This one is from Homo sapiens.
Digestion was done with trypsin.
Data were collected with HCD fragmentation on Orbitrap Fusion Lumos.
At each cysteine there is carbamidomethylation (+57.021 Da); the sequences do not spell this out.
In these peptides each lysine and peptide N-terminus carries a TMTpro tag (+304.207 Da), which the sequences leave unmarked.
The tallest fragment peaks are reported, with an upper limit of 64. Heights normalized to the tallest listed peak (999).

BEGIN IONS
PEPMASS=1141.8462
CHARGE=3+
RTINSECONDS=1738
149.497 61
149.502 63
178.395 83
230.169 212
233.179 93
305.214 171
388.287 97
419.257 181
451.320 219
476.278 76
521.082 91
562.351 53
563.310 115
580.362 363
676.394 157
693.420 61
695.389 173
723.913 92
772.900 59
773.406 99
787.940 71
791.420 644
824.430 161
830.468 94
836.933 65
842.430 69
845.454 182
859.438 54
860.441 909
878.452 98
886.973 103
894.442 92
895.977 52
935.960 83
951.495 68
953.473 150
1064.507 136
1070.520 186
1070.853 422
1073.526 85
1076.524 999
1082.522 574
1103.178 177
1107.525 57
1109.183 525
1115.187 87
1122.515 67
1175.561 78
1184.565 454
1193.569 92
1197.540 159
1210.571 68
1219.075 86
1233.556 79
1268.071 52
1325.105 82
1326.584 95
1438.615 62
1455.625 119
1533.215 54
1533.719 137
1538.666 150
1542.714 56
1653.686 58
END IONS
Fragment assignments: 860.441 = b6-H3PO4+, 791.420 = b5+, 1082.522 = y6+, 1109.183 = p-H3PO4+++, 1184.565 = y15-H3PO4++, 580.362 = y2+, 451.320 = y1+, 845.454 = b11-H3PO4++, 419.257 = b1+, 695.389 = y3+, 305.214 = whole tag, 824.430 = y4+, 1197.540 = y7+, 676.394 = b4+, 1538.666 = y10-H3PO4+, 953.473 = y5+, 1064.507 = y6-H2O+, 1455.625 = y9+, 563.310 = b3+, 773.406 = b5-H2O+, 1326.584 = y8+, 830.468 = PGKQD internal, 723.913 = b9-H3PO4++, 894.442 = b11++, 935.960 = b12-H3PO4++, 1233.556 = y15++, 476.278 = b2+, 787.940 = b10-H3PO4++, 1122.515 = b15-H3PO4++, 836.933 = b10++, 772.900 = b9++, 1653.686 = y11-H3PO4+, 1107.525 = y13-H3PO4++, 562.351 = y2-H2O+, 1268.071 = y16-H3PO4++
Leading candidate: NGSLDS[+79.9663]PGKQDT[+79.9663]EEDEEEDEK (very strong)
PTMs: phosphorylation on S6 and phosphorylation on T12
Elemental formula: C116[13C]21H220N28[15N]6O62P2
Error: +1.7 ppm
Share of listed intensity explained: 63%
Species: Homo sapiens
Order not fixed by the main ion series: P7-K9